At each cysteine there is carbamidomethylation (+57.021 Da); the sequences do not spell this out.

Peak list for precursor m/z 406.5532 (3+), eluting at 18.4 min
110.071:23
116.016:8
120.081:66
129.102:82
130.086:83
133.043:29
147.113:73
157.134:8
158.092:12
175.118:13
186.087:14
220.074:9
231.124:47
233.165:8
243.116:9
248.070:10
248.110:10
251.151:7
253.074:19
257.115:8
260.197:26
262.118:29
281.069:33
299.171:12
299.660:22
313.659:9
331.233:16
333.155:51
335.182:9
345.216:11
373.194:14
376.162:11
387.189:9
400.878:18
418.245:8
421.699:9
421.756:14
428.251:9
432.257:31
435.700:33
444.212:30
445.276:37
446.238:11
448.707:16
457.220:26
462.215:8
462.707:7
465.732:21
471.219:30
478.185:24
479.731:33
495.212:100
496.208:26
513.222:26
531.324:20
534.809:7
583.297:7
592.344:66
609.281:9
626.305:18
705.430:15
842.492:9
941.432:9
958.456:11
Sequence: CSKHIFNAIK - 99%
Mods: only the fixed ones
Molecular formula: C54H88N16O14S
Calculated mass: 1216.6387 Da
Error: -0.7 ppm
Explained intensity: 73%
Bonds covered: 8 of 9
Order not shown by the fragments: C1-S2
Fragment ions: y1 = 147.11, y2 = 260.20, y3 = 331.23, y4 = 445.28, y5 = 592.34, y6 = 705.43, y7 = 842.49, b2 = 248.07, b3 = 376.16, b4 = 513.22, b4++ = 257.12, b5 = 626.31, b5++ = 313.66, b6++ = 387.19, b7++ = 444.21, b8 = 958.46, b8++ = 479.73, y1-H2O = 129.10, y1-NH3 = 130.09, y4-NH3 = 428.25, b4-H2O = 495.21, b4-H2O++ = 248.11, b5-NH3 = 609.28, b7-NH3++ = 435.70, b8-NH3 = 941.43, b8-NH3++ = 471.22, a1 = 133.04, a2 = 220.07, prec-NH3+++ = 400.88, NA-CO internal = 158.09, NA internal = 186.09, HI internal = 251.15, FN internal = 262.12, NAI internal = 299.17, FNA internal = 333.16, IFNA internal = 446.24, H immonium = 110.07, F immonium = 120.08, b4-H2O isotope = 496.21

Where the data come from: Experimental condition: run type: standard; material: synthetic tryptic peptide pool. Fragment spectra were generated by HCD and measured on Orbitrap Fusion ETD. Material: synthetic peptides.